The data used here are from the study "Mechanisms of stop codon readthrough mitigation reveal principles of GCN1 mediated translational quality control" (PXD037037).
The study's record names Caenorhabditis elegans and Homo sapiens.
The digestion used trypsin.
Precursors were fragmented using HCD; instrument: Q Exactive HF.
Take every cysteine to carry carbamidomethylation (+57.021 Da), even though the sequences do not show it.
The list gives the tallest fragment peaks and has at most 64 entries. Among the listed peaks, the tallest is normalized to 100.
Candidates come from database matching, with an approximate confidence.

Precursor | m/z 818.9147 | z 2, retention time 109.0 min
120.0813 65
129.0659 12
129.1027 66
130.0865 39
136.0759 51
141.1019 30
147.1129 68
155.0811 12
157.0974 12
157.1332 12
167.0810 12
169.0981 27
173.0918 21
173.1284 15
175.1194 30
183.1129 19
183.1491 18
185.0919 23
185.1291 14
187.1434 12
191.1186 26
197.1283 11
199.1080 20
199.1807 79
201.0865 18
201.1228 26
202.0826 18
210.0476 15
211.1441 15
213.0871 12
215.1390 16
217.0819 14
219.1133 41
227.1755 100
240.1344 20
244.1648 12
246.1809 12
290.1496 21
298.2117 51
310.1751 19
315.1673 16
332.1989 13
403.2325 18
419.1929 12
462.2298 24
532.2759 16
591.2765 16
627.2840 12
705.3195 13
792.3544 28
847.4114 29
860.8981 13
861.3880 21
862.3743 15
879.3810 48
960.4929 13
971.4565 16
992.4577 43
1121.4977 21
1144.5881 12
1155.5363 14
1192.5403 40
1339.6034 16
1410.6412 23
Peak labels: 147.1129 y1+ | 462.2298 y4+ | 591.2765 y5+ | 705.3195 y6+ | 792.3544 y7+ | 879.3810 y8+ | 992.4577 y9+ | 1121.4977 y10+ | 1192.5403 y11+ | 1339.6034 y12+ | 1410.6412 y13+ | 227.1755 b2+ | 298.2117 b3+ | 129.1027 y1-H2O+ | 130.0865 y1-NH3+ | 199.1807 a2+ | 157.1332 internal LA-CO | 173.0918 internal AE-CO | 173.1284 internal LS-CO | 183.1129 internal LS-H2O | 185.1291 internal LA | 191.1186 internal AF-CO | 201.0865 internal AE | 201.1228 internal LS | 202.0826 internal SN | 219.1133 internal AF | 290.1496 internal AFA | 332.1989 internal LAF | 403.2325 internal LAFA | 419.1929 internal AFAE | 120.0813 imm F
Rank 1: ILAFAELSSNENNSK (confidence 0.99)
Modifications: none
Calculated mass: 1635.8104 Da
Explained intensity: 64%
Bonds covered: 11 of 14
Precursor neutral mass: 1635.815 Da